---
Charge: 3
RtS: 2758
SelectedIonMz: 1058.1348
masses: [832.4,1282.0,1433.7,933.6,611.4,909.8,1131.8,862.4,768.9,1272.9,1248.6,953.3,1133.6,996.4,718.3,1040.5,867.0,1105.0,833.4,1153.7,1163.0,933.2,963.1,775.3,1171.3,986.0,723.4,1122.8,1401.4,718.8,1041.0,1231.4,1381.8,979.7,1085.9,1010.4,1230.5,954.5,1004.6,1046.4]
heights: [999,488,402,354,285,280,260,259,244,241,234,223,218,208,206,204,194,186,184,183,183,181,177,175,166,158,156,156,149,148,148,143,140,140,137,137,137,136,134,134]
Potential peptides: {"KNGTPLPNTGATDGGAGETGGADEATGGGGDDQAR": 0.90}
PTMs: none; Molecular formula: C124H198N42O56; Calculated mass: 3171.3937 Da; Precursor mass error: -3.5 ppm; Explained intensity: 48%; Bonds covered: 10 of 34; Species: Prymnesium parvum; Neutral mass: 3171.383 Da; Residues the ladder does not order: K1-L6, P7-G15, A16-T19, G20-A22, G29-R35
Identified fragments: 611.4 [b6], 718.3 [y7], 775.3 [y8], 832.4 [y9], 833.4 [y9+i], 933.6 [y10], 963.1 [b22(2+)], 1004.6 [y11], 1133.6 [y12], 1171.3 [b26(2+)], 1230.5 [y13-H2O], 1248.6 [y13], 1282.0 [y29(2+)], 1381.8 [b15], 1433.7 [y16]

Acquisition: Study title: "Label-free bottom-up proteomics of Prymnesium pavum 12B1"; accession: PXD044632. Material from Prymnesium parvum was analysed. Experimental condition: strain: 12B1; material: lyophilized cell pellet; extract: tryptic peptides (urea/SDS lysate). Proteins were subjected to digestion with trypsin. The measurements used Orbitrap Fusion as the mass spectrometer and CID for fragmentation. MS2 resolution: low (0.5 m/z tolerance).